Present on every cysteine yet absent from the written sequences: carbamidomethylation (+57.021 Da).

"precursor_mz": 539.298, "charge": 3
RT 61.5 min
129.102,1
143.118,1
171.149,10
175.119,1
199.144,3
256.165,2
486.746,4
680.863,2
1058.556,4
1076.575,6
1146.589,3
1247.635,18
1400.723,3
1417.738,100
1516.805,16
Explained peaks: 175.119 (y1 +R) | 1146.589 (y10) | 1247.635 (y11 +T) | 680.863 (y12++ +I) | 1417.738 (y13 +G) | 1516.805 (y14 +V) | 199.144 (b2 +VV) | 256.165 (b3 +G) | 1400.723 (y13-NH3) | 171.149 (a2)
Putative peptide: VVGITNEEAISTARR - highly likely, 90%
Explained intensity: 91% | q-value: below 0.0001 | Precursor neutral mass: 1614.872 Da | Stretches of unproven order: N6-R14

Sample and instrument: The sample was obtained from Salmonella enterica subsp. enterica serovar Typhimurium str. 14028S. The sample: strain: 14028s (NCTC 12023); genotype: wild type; material: whole cell lysate; treatment: growth temperature 20 °C; medium: LB medium. For digestion, trypsin was used. Acquisition instrument: Q Exactive.